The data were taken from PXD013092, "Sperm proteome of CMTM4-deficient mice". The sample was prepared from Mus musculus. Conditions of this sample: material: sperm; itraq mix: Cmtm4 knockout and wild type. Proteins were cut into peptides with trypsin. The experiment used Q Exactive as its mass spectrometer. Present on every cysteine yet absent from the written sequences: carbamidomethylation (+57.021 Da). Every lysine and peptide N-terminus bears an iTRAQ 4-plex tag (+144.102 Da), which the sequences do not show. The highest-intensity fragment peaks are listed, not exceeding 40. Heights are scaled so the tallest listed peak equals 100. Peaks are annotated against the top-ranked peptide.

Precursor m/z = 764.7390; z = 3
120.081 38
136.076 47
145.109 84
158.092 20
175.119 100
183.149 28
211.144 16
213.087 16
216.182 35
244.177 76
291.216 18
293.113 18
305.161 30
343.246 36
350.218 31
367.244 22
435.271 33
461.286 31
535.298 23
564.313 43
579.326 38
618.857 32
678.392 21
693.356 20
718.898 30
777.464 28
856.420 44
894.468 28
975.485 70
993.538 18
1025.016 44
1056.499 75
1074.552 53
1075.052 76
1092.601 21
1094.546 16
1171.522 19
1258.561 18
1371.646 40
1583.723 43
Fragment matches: 175.119 -> y1 +R; 435.271 -> y3 +LF; 564.313 -> y4 +E; 693.356 -> y5 +E; 856.420 -> y6 +Y; 1056.499 -> y8 +AE; 1171.522 -> y9 +D; 1258.561 -> y10 +S; 1371.646 -> y11 +L; 1583.723 -> y13 +PD; 975.485 -> y16^2 +PIR; 1025.016 -> y17^2 +V; 244.177 -> b1 +V; 343.246 -> b2 +V; 461.286 -> b7^2; 618.857 -> b10^2 +LSD; 718.898 -> b12^2 +AE; 158.092 -> y1-NH3; 305.161 -> y2-NH3; 216.182 -> a1; 183.149 -> internal PI-CO; 211.144 -> internal PI; 213.087 -> internal PD; 293.113 -> internal EY; 367.244 -> internal PIR; 579.326 -> internal PIRPD; 120.081 -> immonium F; 136.076 -> immonium Y; 145.109 -> cleaved tag
Matches:
1. VVPIRPDLSDAEYEELFR	near certain, 99%
Molecular formula: C101[13C]3H162N25[15N]O32; Monoisotopic mass: 2291.1919 Da; Share of listed intensity explained: 78%; Bonds covered: 12 of 17; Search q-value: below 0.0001; Taxon: Mus musculus; Neutral mass: 2291.195 Da